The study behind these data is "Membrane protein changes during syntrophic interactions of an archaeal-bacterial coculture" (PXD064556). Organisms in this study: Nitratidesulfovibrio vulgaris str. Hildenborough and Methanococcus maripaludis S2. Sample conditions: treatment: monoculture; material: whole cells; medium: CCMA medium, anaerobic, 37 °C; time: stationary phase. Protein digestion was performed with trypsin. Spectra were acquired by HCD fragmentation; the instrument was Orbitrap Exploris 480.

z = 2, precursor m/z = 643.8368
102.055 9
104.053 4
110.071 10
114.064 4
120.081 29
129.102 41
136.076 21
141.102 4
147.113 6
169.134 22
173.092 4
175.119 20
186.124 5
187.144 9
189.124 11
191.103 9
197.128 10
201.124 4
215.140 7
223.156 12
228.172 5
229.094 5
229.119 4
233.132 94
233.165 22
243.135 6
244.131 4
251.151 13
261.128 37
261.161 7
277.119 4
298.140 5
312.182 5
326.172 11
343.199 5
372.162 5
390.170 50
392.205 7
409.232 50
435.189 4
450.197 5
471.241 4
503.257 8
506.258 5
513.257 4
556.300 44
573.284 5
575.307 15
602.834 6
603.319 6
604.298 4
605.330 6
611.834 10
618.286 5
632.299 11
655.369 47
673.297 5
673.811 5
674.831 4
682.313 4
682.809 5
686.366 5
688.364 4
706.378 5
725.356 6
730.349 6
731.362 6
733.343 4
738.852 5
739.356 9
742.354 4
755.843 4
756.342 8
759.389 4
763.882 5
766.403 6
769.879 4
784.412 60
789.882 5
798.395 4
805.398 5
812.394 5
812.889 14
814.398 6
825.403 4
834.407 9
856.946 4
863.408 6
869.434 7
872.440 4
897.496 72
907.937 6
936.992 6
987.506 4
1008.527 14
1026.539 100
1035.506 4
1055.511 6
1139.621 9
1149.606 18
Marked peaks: 175.119 [y1 +R]; 312.182 [y2 +H]; 409.232 [y3 +P]; 556.300 [y4 +F]; 655.369 [y5 +V]; 784.412 [y6 +E]; 897.496 [y7 +L]; 1026.539 [y8 +E]; 1139.621 [y9 +I]; 261.128 [b2 +M(+15.99)I]; 390.170 [b3 +E]; 503.257 [b4 +L]; 632.299 [b5 +E]; 731.362 [b6 +V]; 392.205 [y3-NH3]; 766.403 [y6-H2O]; 1008.527 [y8-H2O]; 197.128 [b2-CH4SO]; 326.172 [b3-CH4SO]; 372.162 [b3-H2O]; 233.132 [a2]; 604.298 [a5]; 611.834 [precursor-CH4SO(2+)]; 201.124 [int. EV-CO]; 215.140 [int. IE-CO]; 229.119 [int. EV]; 243.135 [int. IE]; 102.055 [imm(E)]; 104.053 [imm(M)]; 110.071 [imm(H)]; 120.081 [imm(F)]
Peptide call: M(+15.99)IELEVFPHR [near certain, 99%]
Elemental formula: C58H91N15O16S | Error: +7.9 ppm | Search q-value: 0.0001 | Source protein: Methyl-coenzyme M reductase I, protein D (mcrD, Q6LWZ8) | Location: 1-10